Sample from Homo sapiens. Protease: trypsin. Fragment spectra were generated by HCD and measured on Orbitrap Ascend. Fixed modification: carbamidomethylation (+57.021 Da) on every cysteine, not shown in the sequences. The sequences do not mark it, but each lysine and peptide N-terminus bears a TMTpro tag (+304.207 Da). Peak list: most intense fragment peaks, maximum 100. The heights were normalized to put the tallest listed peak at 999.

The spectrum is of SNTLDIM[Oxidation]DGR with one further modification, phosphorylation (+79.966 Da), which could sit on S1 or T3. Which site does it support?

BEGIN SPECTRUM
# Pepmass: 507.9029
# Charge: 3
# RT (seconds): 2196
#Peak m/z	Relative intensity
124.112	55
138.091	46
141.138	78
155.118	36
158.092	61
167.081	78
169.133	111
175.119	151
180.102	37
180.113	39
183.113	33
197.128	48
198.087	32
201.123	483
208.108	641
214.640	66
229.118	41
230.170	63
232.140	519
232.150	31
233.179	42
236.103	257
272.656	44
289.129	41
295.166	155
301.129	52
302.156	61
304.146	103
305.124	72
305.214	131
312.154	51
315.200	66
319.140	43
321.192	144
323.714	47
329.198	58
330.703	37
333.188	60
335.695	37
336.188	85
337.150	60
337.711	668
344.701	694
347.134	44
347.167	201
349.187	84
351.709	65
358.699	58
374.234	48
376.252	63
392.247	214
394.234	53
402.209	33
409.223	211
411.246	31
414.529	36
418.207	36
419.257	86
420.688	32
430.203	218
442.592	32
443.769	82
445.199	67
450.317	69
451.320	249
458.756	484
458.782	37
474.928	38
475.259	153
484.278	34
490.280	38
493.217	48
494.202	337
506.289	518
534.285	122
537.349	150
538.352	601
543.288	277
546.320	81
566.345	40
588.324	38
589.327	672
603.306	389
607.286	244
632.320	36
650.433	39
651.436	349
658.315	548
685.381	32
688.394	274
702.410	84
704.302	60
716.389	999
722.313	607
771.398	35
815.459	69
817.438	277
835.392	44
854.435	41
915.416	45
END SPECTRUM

The modification must be on T3, not on S1, to fit b1 at 392.247 and b2 at 506.289. site: T3 | peptide: SNT[Phospho]LDIM[Oxidation]DGR.

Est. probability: 99%
Marked peaks: 175.119 is y1 +R | 232.140 is y2 +G | 347.167 is y3 +D | 494.202 is y4 +M[Oxidation] | 607.286 is y5 +I | 304.146 is y5^2+ | 722.313 is y6 +D | 835.392 is y7 +L | 392.247 is b1 +S | 506.289 is b2 +N | 915.416 is b5 +T[Phospho]LD | 158.092 is y1-NH3 | 430.203 is y4-CH4SO | 543.288 is y5-CH4SO | 658.315 is y6-CH4SO | 704.302 is y6-H2O | 771.398 is y7-CH4SO | 589.327 is b3-H3PO4 | 702.410 is b4-H3PO4 | 817.438 is b5-H3PO4 | 305.214 is whole tag